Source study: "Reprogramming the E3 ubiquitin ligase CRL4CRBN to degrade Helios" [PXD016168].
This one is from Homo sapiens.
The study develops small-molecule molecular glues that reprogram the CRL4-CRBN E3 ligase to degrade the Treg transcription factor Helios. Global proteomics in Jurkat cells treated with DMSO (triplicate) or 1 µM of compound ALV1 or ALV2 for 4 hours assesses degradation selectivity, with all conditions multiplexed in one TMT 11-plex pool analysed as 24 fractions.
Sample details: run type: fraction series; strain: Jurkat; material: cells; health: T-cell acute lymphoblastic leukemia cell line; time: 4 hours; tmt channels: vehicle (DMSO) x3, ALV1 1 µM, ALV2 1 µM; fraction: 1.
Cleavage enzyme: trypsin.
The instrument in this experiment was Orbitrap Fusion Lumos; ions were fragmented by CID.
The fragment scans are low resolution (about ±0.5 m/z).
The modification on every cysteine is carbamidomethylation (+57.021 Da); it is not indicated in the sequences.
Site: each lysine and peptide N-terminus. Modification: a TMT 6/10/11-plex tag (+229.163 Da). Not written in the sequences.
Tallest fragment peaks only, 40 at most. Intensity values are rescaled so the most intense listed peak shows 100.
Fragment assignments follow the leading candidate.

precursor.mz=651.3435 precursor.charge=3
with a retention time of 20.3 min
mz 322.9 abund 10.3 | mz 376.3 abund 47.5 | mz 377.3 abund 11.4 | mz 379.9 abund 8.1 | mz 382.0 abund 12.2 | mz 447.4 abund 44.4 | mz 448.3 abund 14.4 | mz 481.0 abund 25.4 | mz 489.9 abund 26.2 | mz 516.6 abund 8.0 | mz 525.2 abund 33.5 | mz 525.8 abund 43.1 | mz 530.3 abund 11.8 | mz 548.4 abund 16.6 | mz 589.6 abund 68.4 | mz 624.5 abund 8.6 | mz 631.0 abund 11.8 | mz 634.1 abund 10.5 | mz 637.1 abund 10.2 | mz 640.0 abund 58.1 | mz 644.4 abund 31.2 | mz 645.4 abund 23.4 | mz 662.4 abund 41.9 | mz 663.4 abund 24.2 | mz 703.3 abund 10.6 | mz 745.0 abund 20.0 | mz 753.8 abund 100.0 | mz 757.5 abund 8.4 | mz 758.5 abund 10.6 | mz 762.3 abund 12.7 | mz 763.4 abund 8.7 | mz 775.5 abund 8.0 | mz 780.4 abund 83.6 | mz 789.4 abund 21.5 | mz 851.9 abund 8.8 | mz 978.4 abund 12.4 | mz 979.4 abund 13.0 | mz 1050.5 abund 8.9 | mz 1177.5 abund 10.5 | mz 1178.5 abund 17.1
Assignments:
- b11^2, 753.8
- b8^2, 589.6
- y1, 376.3
- y2, 447.4
- y4, 662.4
- b7^2, 525.2
- y4-H2O, 644.4
- b6^2, 489.9
- y3, 548.4
- y2 13C, 448.3
- b4, 762.3
- b6, 978.4
- y3-H2O, 530.3
- y1 13C, 377.3
- b10^2, 703.3
- y5-NH3, 758.5
- b8, 1177.5
- y5-H2O, 757.5
- y5, 775.5
- b7-H2O^2, 516.6
Proposed peptide: EM[Oxidation]QQSEAQINTAK [99%]
Modified residues: oxidation on M2 | Theoretical neutral mass: 1951.0086 Da | Backbone bonds with an ion: 8 of 12 | Protein: Probable ATP-dependent RNA helicase DDX27 (DDX27, Q96GQ7) | Residues: 591-603 | Order not shown by the fragments: E1-Q4, S5-E6